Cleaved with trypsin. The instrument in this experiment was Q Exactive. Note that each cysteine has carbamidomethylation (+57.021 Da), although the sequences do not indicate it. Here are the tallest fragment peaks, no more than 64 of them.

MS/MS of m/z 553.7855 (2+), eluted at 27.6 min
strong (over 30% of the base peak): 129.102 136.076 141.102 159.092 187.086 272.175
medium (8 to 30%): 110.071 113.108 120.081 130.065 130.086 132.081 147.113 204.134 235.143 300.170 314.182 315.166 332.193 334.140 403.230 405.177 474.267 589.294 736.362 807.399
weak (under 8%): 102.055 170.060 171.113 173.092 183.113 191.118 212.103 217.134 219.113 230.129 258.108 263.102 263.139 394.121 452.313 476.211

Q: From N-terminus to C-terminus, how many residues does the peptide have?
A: A total of 10 residues.

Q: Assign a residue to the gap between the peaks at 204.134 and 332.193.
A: That is a gap of 128.059, so it matches glutamine (Q) (residue mass 128.059).

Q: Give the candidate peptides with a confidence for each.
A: LWAFDAAQGK [high]

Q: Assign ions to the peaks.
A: 147.113 is y_1+, 204.134 is y_2+, 332.193 is y_3+, 403.230 is y_4+, 474.267 is y_5+, 589.294 is y_6+, 736.362 is y_7+, 807.399 is y_8+, 300.170 is b_2+, 129.102 is y_1-H2O+, 130.086 is y_1-NH3+, 314.182 is y_3-H2O+, 315.166 is y_3-NH3+, 272.175 is a_2+, 258.108 is int. DAA, 334.140 is int. AFD, 405.177 is int. AFDA, 120.081 is immonium F, 159.092 is immonium W

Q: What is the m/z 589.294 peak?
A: m/z 589.294 corresponds to y_6+, i.e. the last 6 residues (DAAQGK), charge 1+.

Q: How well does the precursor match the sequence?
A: theoretical_mz=553.7851; error=+0.7 ppm.

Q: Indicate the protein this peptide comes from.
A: Inter-alpha-trypsin inhibitor (P04365), residues 78 to 87; the same sequence is also encoded elsewhere (other genes: 1).

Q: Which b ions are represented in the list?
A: b2.